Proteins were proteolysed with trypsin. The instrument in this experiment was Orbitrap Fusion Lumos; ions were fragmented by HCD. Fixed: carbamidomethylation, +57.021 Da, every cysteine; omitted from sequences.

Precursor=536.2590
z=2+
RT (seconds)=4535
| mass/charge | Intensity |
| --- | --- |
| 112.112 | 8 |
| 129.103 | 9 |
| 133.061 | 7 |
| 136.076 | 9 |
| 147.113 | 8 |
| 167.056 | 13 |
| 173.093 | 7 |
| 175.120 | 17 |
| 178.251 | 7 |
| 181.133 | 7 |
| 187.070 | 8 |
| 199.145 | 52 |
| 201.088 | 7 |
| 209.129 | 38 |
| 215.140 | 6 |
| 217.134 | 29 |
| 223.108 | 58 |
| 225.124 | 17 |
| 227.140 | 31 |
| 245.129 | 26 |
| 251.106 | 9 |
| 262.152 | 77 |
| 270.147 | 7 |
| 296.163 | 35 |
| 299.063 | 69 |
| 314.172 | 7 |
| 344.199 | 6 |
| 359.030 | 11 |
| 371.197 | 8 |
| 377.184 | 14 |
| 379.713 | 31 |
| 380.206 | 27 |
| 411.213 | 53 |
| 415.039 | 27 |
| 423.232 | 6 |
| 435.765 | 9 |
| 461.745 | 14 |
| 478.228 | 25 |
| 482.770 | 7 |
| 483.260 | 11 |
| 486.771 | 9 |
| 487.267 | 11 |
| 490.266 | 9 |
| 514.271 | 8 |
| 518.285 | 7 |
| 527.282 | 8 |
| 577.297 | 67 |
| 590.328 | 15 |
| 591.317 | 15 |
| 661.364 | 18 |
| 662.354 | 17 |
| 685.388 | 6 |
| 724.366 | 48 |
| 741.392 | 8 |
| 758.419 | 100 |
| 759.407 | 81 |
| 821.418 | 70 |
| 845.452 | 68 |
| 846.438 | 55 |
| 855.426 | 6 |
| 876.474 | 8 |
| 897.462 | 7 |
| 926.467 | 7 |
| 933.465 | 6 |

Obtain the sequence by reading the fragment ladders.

The neutral mass calculated from the precursor m/z 536.2590 and charge 2+ is 1070.503 Da.

Beginning at water plus a proton (19.018), read the y ions from the C-terminus:
y1 175.120: +156.102 = R
y2 262.152: +87.032 = S
y3 377.184: +115.032 = D
y4 478.228: +101.044 = T
y5 577.297: +99.069 = V
y6 724.366: +147.069 = F
y7 821.418: +97.052 = P
Delta mass, final y ion to intact peptide (MH+): 250.09 = perhaps S + Y (order unknown)

Result: <gap 250.09>PFVTDSR, incomplete where a mass is shown.

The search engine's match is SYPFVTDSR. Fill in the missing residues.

SY weighs 250.095, for the gap of 250.09.
Whole peptide: calculated 1070.503 Da, measured 1070.503.

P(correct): 0.99
Interpreted peaks: {"imm(Y)": 136.076, "y1": 175.120, "a2": 223.108, "y2-NH3": 245.129, "b2": 251.106, "y2": 262.152, "int PFV": 344.199, "y3": 377.184, "y7++": 411.213, "y4": 478.228, "y5": 577.297, "y6": 724.366, "y7": 821.418}